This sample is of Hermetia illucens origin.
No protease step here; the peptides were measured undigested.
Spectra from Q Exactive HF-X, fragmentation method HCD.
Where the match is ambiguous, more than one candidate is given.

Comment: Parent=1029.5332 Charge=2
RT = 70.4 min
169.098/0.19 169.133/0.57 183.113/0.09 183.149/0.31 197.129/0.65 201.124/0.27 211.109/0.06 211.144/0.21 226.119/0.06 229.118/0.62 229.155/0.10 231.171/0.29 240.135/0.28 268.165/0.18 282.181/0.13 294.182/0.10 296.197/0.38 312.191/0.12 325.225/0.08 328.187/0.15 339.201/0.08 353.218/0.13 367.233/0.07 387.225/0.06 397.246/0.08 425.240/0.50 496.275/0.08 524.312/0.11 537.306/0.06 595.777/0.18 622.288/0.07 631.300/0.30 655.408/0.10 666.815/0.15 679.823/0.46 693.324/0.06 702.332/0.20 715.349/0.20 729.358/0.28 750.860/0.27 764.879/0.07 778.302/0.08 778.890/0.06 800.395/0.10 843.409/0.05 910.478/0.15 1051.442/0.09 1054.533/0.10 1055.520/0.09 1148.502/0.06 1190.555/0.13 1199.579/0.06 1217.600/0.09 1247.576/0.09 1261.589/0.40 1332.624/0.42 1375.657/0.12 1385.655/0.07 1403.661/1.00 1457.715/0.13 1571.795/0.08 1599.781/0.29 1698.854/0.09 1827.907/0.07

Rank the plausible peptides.
AAPITTAFHGSYDAPVVEVL - 99%

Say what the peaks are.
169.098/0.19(?) 169.133/0.57(?) 183.113/0.09(?) 183.149/0.31(?) 197.129/0.65(?) 201.124/0.27(?) 211.109/0.06(?) 211.144/0.21(?) 226.119/0.06(?) 229.118/0.62(?) 229.155/0.10(?) 231.171/0.29(y2) 240.135/0.28(b3) 268.165/0.18(int APV) 282.181/0.13(int API) 294.182/0.10(int PIT-H2O) 296.197/0.38(int PVV) 312.191/0.12(int PIT) 325.225/0.08(a4) 328.187/0.15(int VVE) 339.201/0.08(?) 353.218/0.13(b4) 367.233/0.07(int APVV) 387.225/0.06(int ITTA) 397.246/0.08(?) 425.240/0.50(int PVVE) 496.275/0.08(?) 524.312/0.11(int PVVEV) 537.306/0.06(b6-H2O) 595.777/0.18(?) 622.288/0.07(?) 631.300/0.30(?) 655.408/0.10(y6) 666.815/0.15(b13 2+) 679.823/0.46(?) 693.324/0.06(b14-H2O 2+) 702.332/0.20(b14 2+) 715.349/0.20(?) 729.358/0.28(?) 750.860/0.27(b15 2+) 764.879/0.07(?) 778.302/0.08(?) 778.890/0.06(?) 800.395/0.10(b16 2+) 843.409/0.05(?) 910.478/0.15(b9) 1051.442/0.09(?) 1054.533/0.10(b11) 1055.520/0.09(?) 1148.502/0.06(?) 1190.555/0.13(?) 1199.579/0.06(b12-H2O) 1217.600/0.09(b12) 1247.576/0.09(?) 1261.589/0.40(?) 1332.624/0.42(b13) 1375.657/0.12(a14) 1385.655/0.07(b14-H2O) 1403.661/1.00(b14) 1457.715/0.13(?) 1571.795/0.08(a16) 1599.781/0.29(b16) 1698.854/0.09(b17) 1827.907/0.07(b18)

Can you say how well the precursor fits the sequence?
Calculated m/z 1029.5308 implies an error of +2.4 ppm.